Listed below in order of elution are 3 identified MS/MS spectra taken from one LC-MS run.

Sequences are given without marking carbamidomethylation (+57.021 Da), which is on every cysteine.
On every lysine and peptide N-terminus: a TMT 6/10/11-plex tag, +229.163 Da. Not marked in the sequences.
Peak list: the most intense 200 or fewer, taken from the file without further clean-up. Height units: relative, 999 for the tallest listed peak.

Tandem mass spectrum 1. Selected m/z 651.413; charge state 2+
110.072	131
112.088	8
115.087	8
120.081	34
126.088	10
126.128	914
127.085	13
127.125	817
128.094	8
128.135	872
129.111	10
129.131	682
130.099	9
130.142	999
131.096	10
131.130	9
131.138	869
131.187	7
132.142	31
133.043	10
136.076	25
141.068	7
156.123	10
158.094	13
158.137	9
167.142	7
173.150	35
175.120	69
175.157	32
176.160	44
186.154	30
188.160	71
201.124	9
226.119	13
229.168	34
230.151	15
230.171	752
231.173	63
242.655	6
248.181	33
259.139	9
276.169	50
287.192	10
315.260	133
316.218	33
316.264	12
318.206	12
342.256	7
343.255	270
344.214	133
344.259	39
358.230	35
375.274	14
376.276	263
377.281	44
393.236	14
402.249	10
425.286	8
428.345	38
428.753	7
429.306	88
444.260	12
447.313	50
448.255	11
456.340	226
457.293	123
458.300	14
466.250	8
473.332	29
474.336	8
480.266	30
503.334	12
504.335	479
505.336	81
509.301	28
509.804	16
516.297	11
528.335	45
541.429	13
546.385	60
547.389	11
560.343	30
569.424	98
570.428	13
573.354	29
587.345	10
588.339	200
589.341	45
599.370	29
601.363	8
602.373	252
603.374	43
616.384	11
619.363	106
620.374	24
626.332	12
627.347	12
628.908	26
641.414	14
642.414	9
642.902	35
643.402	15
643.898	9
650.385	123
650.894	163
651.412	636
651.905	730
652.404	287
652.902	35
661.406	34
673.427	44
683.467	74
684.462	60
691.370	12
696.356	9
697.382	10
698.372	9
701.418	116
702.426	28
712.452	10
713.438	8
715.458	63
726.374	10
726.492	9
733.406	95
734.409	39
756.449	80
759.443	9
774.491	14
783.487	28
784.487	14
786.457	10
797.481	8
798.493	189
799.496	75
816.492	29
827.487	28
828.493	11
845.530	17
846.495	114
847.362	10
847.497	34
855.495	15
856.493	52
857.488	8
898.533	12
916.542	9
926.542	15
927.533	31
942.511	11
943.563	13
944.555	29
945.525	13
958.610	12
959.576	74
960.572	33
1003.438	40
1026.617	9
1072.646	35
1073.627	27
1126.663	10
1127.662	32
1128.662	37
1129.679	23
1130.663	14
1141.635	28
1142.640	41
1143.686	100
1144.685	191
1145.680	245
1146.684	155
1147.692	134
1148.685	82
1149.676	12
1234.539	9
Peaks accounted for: y1 at 376.276; y2 at 447.313; y3 at 504.335; y4 at 619.363; y5 at 733.406; y6 at 846.495; y7 at 959.576; b1 at 343.255; b2 at 456.340; b3 at 569.424; b4 at 683.467; b5 at 798.493; y2-H2O at 429.306; a1 at 315.260; a2 at 428.345; a3 at 541.429; precursor-NH3²⁺ at 642.902; precursor²⁺ at 651.412; cleaved tag at 230.171; reporter ion at 126.128; reporter ion at 127.125; reporter ion at 128.135; reporter ion at 129.131; reporter ion at 130.142; reporter ion at 131.130; reporter ion at 131.138; reporter ion isotope at 132.142; cleaved tag isotope at 231.173; a1 isotope at 316.264; b1 isotope at 344.259; y1 isotope at 377.281; y3 isotope at 505.336; b3 isotope at 570.428; precursor-NH3²⁺ isotope at 643.402; precursor-NH3²⁺ 2nd isotope at 643.898; y5 isotope at 734.409; b5 isotope at 799.496; y6 isotope at 847.497; y7 isotope at 960.572
Candidates, best first:
1) LLLNN(deam)GAK (firm)
Intensity explained: 62%
Bond coverage: 7 of 7
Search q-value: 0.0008
Order taken from the database: none

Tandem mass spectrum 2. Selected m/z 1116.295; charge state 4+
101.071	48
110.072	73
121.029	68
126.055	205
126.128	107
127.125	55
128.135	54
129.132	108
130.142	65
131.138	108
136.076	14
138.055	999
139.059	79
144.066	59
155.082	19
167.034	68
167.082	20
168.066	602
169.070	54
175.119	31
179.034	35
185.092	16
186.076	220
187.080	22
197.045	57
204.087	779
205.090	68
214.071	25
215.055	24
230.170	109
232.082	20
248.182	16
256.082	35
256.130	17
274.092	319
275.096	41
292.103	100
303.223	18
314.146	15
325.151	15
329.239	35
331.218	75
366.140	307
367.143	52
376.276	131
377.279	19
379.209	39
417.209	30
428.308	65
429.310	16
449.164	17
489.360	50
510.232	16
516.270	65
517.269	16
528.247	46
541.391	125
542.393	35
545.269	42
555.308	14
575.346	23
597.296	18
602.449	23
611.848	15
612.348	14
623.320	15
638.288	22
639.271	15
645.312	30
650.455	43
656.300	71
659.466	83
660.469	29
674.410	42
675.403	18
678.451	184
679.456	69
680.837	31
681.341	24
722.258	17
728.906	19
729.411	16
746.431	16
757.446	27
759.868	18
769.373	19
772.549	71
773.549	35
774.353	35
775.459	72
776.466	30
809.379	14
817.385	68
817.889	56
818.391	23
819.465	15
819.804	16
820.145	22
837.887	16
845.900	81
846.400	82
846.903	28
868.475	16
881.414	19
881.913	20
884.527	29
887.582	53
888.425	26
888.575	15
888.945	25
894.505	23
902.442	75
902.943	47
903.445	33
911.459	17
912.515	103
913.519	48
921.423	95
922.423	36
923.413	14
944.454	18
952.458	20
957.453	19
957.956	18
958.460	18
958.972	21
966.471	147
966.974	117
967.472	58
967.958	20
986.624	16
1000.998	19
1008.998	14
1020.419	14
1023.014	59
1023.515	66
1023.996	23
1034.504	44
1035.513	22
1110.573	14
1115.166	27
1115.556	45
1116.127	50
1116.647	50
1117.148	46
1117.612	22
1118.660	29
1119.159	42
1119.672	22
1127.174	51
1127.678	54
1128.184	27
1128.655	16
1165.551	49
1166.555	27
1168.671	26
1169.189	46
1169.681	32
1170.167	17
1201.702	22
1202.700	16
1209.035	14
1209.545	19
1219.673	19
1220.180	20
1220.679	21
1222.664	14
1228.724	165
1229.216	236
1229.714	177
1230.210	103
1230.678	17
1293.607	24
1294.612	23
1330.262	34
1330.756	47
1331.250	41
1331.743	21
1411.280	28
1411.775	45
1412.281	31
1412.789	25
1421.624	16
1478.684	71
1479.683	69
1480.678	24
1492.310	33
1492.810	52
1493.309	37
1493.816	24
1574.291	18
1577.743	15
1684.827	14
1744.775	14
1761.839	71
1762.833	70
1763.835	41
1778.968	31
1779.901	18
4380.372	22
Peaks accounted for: y1 at 175.119; y3 at 379.209; y4 at 516.270; y5 at 645.312; y6 at 774.353; y7 at 921.423; y8 at 1034.504; y9 at 1165.551; y10 at 1293.607; y12 at 1478.684; y13 at 1577.743; y15 at 1761.839; y15²⁺ at 881.414; b1 at 331.218; b3 at 575.346; b4 at 674.410; b5 at 775.459; b6 at 912.515; b9²⁺ at 623.320; b10²⁺ at 680.837; b12²⁺ at 759.868; b5-H2O at 757.446; b6-H2O at 894.505; a1 at 303.223; Q immonium at 101.071; H immonium at 110.072; Y immonium at 136.076; cleaved tag at 230.170; reporter ion at 126.128; reporter ion at 127.125; reporter ion at 128.135; reporter ion at 129.132; reporter ion at 130.142; reporter ion at 131.138; y4 isotope at 517.269; b10²⁺ isotope at 681.341; b5 isotope at 776.466; y15²⁺ isotope at 881.913; b6 isotope at 913.519; y7 isotope at 922.423; y8 isotope at 1035.513; y9 isotope at 1166.555; y10 isotope at 1294.612; y12 isotope at 1479.683; y12 2nd isotope at 1480.678; y15 isotope at 1762.833; y15 2nd isotope at 1763.835
Candidates, best first:
1) TPFVTHP(ox)GYDTGNGIQLPGTSGQQPSVGQQMIFEEHGFR at M+2 (good)
Intensity explained: 19%
Bond coverage: 20 of 38
Order taken from the database: P2-F3, P7-Y9, T11-G12, N13-Q24, P25-S26, G28-Q29, G37-F38

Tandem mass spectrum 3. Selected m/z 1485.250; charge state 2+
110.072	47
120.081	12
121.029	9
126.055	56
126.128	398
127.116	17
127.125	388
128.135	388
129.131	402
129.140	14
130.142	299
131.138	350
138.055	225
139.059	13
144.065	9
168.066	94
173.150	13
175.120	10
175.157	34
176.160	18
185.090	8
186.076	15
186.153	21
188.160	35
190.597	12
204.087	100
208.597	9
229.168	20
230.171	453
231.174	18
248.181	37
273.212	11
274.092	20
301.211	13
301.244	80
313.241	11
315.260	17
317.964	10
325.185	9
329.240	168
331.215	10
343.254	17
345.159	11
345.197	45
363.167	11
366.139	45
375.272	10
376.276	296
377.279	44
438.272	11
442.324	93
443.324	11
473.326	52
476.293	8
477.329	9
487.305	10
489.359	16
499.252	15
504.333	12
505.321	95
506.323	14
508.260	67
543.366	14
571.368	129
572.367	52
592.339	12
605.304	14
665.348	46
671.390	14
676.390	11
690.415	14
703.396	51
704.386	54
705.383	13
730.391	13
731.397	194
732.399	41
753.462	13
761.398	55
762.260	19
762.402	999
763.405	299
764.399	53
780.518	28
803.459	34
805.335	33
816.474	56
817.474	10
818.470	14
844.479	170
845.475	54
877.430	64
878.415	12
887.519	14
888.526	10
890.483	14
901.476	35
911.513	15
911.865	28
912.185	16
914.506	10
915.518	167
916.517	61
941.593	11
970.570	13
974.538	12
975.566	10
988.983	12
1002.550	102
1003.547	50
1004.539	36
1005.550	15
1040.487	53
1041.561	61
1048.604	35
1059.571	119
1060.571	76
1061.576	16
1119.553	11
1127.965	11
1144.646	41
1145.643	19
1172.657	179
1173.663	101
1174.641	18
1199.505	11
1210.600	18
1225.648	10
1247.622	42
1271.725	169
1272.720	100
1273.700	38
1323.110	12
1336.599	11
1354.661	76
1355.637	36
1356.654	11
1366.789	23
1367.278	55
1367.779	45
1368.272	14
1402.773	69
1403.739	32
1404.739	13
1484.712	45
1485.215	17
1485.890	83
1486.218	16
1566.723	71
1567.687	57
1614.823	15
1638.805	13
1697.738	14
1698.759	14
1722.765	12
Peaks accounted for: y1 at 376.276; y2 at 505.321; y3 at 665.348; y4 at 762.402; y5 at 877.430; y6 at 1040.487; y8 at 1210.600; y10 at 1354.661; y12 at 1566.723; y19²⁺ at 1119.553; b1 at 329.240; b2 at 442.324; b3 at 571.368; b4 at 731.397; b5 at 844.479; b6 at 915.518; b7 at 1002.550; b8 at 1059.571; b9 at 1172.657; b10 at 1271.725; b11 at 1402.773; y2-H2O at 487.305; b8-H2O at 1041.561; a1 at 301.244; a3 at 543.366; a6 at 887.519; internal CLA at 345.159; cleaved tag at 230.171; reporter ion at 126.128; reporter ion at 127.125; reporter ion at 128.135; reporter ion at 129.131; reporter ion at 129.140; reporter ion at 130.142; reporter ion at 131.138; cleaved tag isotope at 231.174; y1 isotope at 377.279; b2 isotope at 443.324; y2 isotope at 506.323; b3 isotope at 572.367; b4 isotope at 732.399; y4 isotope at 763.405; b5 isotope at 845.475; a6 isotope at 888.526; b6 isotope at 916.517; b7 isotope at 1003.547; b8 isotope at 1060.571; b8 2nd isotope at 1061.576; b9 isotope at 1173.663; b10 isotope at 1272.720
Candidates, best first:
1) VLECLASGIVMPDGSGIYDPCEK at M+1 (firm)
Intensity explained: 72%
Bond coverage: 19 of 22
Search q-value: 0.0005
Order taken from the database: P12-D13, G14-S15, G16-I17

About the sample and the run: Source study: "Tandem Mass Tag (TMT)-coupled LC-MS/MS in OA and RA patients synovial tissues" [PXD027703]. The sample was sourced from Homo sapiens. Proteolysis: trypsin. Peptides were fragmented with HCD and the spectra were recorded on Q Exactive.